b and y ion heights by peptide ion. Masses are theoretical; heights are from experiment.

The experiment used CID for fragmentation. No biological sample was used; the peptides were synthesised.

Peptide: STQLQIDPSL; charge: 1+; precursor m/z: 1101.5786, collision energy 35
430.230 12 b(4)
431.214 3 y(4)
544.298 3 y(5)
558.288 24 b(5)
671.372 59 b(6)
672.356 12 y(6)
785.440 13 y(7)
786.399 100 b(7)
883.452 5 b(8)
913.499 7 y(8)
970.484 29 b(9)

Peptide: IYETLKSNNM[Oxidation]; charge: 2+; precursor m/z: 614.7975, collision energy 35
277.155 59 b(2)
280.096 10 y(2)
361.679 14 y(6)(2+)
394.139 9 y(3)
406.197 26 b(3)
476.724 6 y(8)(2+)
481.171 33 y(4)
507.245 30 b(4)
532.275 26 b(9)(2+)
558.255 24 y(9)(2+)
609.266 39 y(5)
620.329 14 b(5)
722.350 34 y(6)
748.424 10 b(6)
823.398 79 y(7)
835.456 3 b(7)
949.499 10 b(8)
952.440 100 y(8)
1063.542 17 b(9)
1115.504 4 y(9)

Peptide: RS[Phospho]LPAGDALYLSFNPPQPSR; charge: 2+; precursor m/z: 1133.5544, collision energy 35
324.107 2 b(2)
359.204 8 y(3)
437.191 2 b(3)
487.262 3 y(4)
534.244 3 b(4)
571.801 1 y(10)(2+)
584.315 4 y(5)
605.281 2 b(5)
653.333 2 y(11)(2+)
662.302 4 b(6)
681.368 91 y(6)
709.875 2 y(12)(2+)
736.353 1 b(13)(2+)
777.329 44 b(7)
793.374 3 b(14)(2+)
795.411 18 y(7)
802.907 2 y(14)(2+)
831.418 3 y(15)(2+)
848.366 5 b(8)
866.936 2 y(16)(2+)
890.427 3 b(16)(2+)
915.463 4 y(17)(2+)
942.479 11 y(8)
961.450 15 b(9)
972.005 4 y(18)(2+)
1002.983 4 b(18)(2+)
1029.511 39 y(9)
1046.499 5 b(19)(2+)
1055.504 6 y(19)(2+)
1124.514 6 b(10)
1142.595 12 y(10)
1237.598 20 b(11)
1305.659 20 y(11)
1324.630 3 b(12)
1418.743 10 y(12)
1471.698 11 b(13)
1489.780 100 y(13)
1585.741 51 b(14)
1604.807 6 y(14)
1661.828 7 y(15)
1682.794 2 b(15)
1732.865 2 y(16)
1779.847 1 b(16)
1829.918 39 y(17)
1907.905 10 b(17)
1943.002 16 y(18)

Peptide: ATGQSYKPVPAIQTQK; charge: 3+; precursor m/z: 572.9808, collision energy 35
173.092 2 b(2)
358.172 4 b(4)
376.219 3 y(3)
393.229 100 y(7)(2+)
417.211 2 b(8)(2+)
442.764 3 y(8)(2+)
445.204 3 b(5)
466.745 16 b(9)(2+)
491.290 4 y(9)(2+)
504.278 6 y(4)
515.272 7 b(10)(2+)
550.790 6 b(11)(2+)
555.338 11 y(10)(2+)
607.332 3 b(12)(2+)
608.267 10 b(6)
617.362 10 y(5)
636.869 3 y(11)(2+)
671.362 2 b(13)(2+)
680.385 17 y(12)(2+)
688.399 7 y(6)
736.362 5 b(7)
744.414 3 y(13)(2+)
772.925 42 y(14)(2+)
785.452 57 y(7)
823.449 1 y(15)(2+)
932.484 33 b(9)
981.573 2 y(9)